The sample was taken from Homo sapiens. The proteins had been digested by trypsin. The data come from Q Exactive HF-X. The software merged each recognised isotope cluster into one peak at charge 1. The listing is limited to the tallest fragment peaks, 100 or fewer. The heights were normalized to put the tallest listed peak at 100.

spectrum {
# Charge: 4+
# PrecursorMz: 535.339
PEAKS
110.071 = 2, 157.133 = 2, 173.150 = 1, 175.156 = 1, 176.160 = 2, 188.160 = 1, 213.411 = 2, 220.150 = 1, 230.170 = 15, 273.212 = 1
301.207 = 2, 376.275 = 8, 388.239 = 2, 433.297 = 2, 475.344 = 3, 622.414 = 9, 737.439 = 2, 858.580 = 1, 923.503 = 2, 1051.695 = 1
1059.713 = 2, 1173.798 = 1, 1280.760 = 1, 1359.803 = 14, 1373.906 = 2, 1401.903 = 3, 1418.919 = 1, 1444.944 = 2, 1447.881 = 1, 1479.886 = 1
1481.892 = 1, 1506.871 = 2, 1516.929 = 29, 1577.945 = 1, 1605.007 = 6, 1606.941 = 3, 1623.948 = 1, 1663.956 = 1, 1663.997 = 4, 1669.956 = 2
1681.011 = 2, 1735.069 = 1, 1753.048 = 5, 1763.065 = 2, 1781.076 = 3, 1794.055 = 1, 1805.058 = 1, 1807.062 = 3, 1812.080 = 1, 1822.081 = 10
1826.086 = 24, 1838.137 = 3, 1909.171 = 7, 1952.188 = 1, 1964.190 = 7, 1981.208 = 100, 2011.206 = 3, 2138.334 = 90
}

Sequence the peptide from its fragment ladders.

The precursor ion at m/z 535.339 carries charge 4+, so its neutral mass is 2137.327 Da.

y-ion ladder, read starting at the C-terminus, from H2O plus a proton (19.018):
y1 376.275: +357.257 = K(+229.16)
y2 475.344: +99.069 = V
y3 622.414: +147.070 = F
y4 737.439: +115.025 = D
y ion 923.503: +186.064 = a gap consistent with W, or A + D, or E + G
y ion 1280.760: +357.257 = K(+229.16)
y ion 1838.137: +557.377 = a stretch of undetermined residues
Mass difference, last y ion to MH+: 300.20 = A with the terminal +229.16

Take a proton (1.007) as the start and read the b series from the N-terminus:
b1 301.207: +300.200 = A with the terminal +229.16
b2 388.239: +87.032 = S
b4 858.580: +470.341 = a gap consistent with K(+229.16) + L/I
b ion 1401.903: +543.323 = a gap consistent with K(+229.16) + W
b ion 1516.929: +115.026 = D
b ion 1663.997: +147.068 = F
b ion 1763.065: +99.068 = V
The whole peptide (MH+ - H2O) lies 357.26 above the last b ion, matching K(+229.16)

Reading, N- to C-terminus: (tmt)-AS(470.341 Da)K(tmt)(186.064 Da)DFVK(tmt) (unresolved stretches are given as masses).

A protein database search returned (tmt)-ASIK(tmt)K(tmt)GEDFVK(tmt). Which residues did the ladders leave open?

Gap 470.341 -> IK(tmt) (470.342)
Gap 186.064 -> GE (186.064)
Its calculated mass is 2137.328 Da, and the precursor gives 2137.327.

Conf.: 99%
Explained peaks: 230.170 cleaved tag; 273.212 a1; 301.207 b1; 376.275 y1; 388.239 b2; 475.344 y2; 622.414 y3; 737.439 y4; 858.580 b4; 923.503 y6; 1280.760 y7; 1373.906 a7; 1401.903 b7; 1516.929 b8; 1663.997 b9; 1735.069 a10; 1763.065 b10; 1838.137 y10; 2138.334 p